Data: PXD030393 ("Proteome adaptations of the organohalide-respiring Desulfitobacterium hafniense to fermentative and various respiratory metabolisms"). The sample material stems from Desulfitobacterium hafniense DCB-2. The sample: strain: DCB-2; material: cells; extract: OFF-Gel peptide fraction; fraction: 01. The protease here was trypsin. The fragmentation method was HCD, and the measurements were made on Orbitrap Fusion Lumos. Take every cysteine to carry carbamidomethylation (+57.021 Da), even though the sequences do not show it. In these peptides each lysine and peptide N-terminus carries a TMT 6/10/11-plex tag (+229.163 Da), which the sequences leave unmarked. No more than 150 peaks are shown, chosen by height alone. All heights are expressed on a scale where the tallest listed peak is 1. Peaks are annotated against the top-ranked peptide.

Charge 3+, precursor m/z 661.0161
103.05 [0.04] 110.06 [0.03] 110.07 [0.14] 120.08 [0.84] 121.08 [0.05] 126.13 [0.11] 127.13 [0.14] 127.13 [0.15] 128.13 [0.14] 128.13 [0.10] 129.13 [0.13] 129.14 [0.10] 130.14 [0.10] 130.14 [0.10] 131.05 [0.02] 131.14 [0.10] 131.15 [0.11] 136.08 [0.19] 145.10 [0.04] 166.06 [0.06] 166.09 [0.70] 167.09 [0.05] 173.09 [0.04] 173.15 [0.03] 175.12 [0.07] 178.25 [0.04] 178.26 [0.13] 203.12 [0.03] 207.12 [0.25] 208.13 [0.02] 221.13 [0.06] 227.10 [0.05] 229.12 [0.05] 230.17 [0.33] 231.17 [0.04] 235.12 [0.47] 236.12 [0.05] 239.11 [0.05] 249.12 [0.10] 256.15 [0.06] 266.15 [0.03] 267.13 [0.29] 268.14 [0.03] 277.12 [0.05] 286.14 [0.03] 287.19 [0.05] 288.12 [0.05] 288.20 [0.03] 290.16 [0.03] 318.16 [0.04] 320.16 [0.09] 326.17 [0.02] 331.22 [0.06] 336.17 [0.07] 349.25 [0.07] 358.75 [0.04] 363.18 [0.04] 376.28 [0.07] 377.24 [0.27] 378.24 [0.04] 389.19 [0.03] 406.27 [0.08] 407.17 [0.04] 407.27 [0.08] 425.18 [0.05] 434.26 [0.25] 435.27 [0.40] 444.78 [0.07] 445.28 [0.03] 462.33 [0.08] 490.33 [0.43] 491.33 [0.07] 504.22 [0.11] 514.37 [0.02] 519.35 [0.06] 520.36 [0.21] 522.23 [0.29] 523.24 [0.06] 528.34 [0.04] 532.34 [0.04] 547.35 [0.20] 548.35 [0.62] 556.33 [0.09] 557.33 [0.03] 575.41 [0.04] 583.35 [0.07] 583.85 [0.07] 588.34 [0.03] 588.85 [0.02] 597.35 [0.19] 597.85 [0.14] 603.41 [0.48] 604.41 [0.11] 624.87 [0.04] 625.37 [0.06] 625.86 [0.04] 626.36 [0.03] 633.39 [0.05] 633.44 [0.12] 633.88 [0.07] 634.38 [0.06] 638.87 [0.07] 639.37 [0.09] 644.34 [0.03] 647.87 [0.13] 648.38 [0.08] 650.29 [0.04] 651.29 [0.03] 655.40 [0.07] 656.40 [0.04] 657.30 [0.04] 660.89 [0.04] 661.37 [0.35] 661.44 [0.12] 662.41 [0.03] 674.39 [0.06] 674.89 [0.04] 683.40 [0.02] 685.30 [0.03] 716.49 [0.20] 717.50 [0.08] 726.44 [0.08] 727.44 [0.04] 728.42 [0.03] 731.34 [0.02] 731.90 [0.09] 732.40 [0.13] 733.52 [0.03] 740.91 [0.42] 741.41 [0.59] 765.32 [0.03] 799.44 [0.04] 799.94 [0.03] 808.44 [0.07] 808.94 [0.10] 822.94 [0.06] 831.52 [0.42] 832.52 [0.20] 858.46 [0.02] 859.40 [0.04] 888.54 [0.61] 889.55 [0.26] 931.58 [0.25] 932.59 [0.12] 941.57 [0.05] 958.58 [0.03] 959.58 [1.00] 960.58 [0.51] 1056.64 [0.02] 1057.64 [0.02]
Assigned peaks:
* 166.09 = y1
* 267.13 = y2
* 377.24 = b1
* 490.33 = b2
* 603.41 = b3
* 716.49 = b4
* 831.52 = b5
* 888.54 = b6
* 959.58 = b7
* 1056.64 = b8
* 597.35 = b9++
* 647.87 = b10++
* 683.40 = b11++
* 740.91 = b12++
* 249.12 = y2-H2O
* 320.16 = y3-H2O
* 941.57 = b7-H2O
* 588.34 = b9-H2O++
* 638.87 = b10-H2O++
* 674.39 = b11-H2O++
* 731.90 = b12-H2O++
* 349.25 = a1
* 462.33 = a2
* 575.41 = a3
* 931.58 = a7
* 145.10 = internal TA-CO
* 173.09 = internal TA
* 207.12 = internal PH-CO
* 229.12 = internal LD
* 235.12 = internal PH
* 239.11 = internal HT
* 286.14 = internal LDG
* 288.12 = internal TAD
* 318.16 = internal PHT-H2O
* 336.17 = internal PHT
* 363.18 = internal GAPH
* 425.18 = internal HTAD
* 522.23 = internal PHTAD
* 685.30 = internal PHTADY
* 110.07 = imm H
* 120.08 = imm F
* 136.08 = imm Y
* 230.17 = cleaved tag
* 126.13 = tag reporter
* 127.13 = tag reporter
* 127.13 = tag reporter
* 128.13 = tag reporter
* 128.13 = tag reporter
* 129.13 = tag reporter
* 129.14 = tag reporter
* 130.14 = tag reporter
* 130.14 = tag reporter
* 131.14 = tag reporter
* 131.15 = tag reporter
* 121.08 = imm F isotope
* 167.09 = y1 isotope
* 208.13 = internal PH-CO isotope
* 231.17 = cleaved tag isotope
* 236.12 = internal PH isotope
* 268.14 = y2 isotope
* 378.24 = b1 isotope
* 491.33 = b2 isotope
* 523.24 = internal PHTAD isotope
* 588.85 = b9-H2O++ isotope
* 597.85 = b9++ isotope
* 604.41 = b3 isotope
* 639.37 = b10-H2O++ isotope
* 648.38 = b10++ isotope
* 674.89 = b11-H2O++ isotope
* 717.50 = b4 isotope
* 732.40 = b12-H2O++ isotope
* 741.41 = b12++ isotope
* 832.52 = b5 isotope
* 889.55 = b6 isotope
* 932.59 = a7 isotope
* 960.58 = b7 isotope
* 1057.64 = b8 isotope
Sequences that fit:
#1 FILLDGAPHTADYATF (near certain)
Modifications: only the fixed ones; Chemical formula: C91[13C]4H138N19[15N]O26; Backbone bonds with an ion: 14 of 15; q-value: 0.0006; Source protein: Basic membrane lipoprotein (Dhaf_2259, B8FSS9); Taxon: Desulfitobacterium hafniense